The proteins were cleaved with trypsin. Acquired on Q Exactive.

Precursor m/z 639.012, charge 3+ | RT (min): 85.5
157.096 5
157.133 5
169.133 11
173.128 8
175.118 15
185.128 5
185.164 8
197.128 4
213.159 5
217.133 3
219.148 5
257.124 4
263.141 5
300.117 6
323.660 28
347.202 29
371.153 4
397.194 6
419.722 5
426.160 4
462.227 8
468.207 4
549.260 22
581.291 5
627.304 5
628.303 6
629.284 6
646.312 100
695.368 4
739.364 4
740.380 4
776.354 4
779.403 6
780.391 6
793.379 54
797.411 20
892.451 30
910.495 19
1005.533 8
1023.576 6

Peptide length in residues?
Peptide length = 18 residues.

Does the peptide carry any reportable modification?
No modifications to list.

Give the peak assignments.
a2 157.133 | y1 175.118 | b2 185.128 | internal LV-CO 185.164 | internal LV 213.159 | internal QQ 257.124 | internal PSD 300.117 | y6^2 323.660 | y3 347.202 | internal PSDA 371.153 | y7^2 397.194 | y4 462.227 | y5 549.260 | b6 627.304 | y6-H2O 628.303 | y6-NH3 629.284 | y6 646.312 | y7-NH3 776.354 | b8-H2O 779.403 | b8-NH3 780.391 | y7 793.379 | b8 797.411 | y8 892.451 | b9 910.495 | y9 1005.533 | b10 1023.576

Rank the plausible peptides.
LAQQGELGLLVFPSDATR
Posterior probability: 0.99